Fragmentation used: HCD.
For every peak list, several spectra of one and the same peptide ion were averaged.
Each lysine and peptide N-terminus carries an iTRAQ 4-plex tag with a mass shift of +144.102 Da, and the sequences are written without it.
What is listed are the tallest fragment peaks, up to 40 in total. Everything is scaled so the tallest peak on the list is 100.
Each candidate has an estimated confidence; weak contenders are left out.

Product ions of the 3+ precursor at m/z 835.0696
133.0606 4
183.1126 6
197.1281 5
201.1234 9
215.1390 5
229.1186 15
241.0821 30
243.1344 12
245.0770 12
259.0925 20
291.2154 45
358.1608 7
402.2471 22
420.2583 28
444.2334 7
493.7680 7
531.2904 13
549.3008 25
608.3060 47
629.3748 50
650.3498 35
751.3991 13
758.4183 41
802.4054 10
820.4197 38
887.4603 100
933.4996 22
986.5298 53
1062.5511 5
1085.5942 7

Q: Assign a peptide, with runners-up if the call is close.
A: QGSVIEEVVEEEIS[Phospho]TTEEK
Probability correct: 0.95
Close rivals: none close

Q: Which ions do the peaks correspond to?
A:
internal-EV-CO	201.1234
internal-IE-CO	215.1390
internal-EV	229.1186
internal-EE-H2O	241.0821
internal-IE	243.1344
internal-EE	259.0925
y1	291.2154
internal-EEV	358.1608
y2-H2O	402.2471
y2	420.2583
y3-H2O	531.2904
y3	549.3008
b5	629.3748
y4	650.3498
y5	751.3991
b6	758.4183
precursor-H3PO4^3+	802.4054
y6-H3PO4	820.4197
b7	887.4603
y7-H3PO4	933.4996
b8	986.5298
y8-H3PO4	1062.5511
b9	1085.5942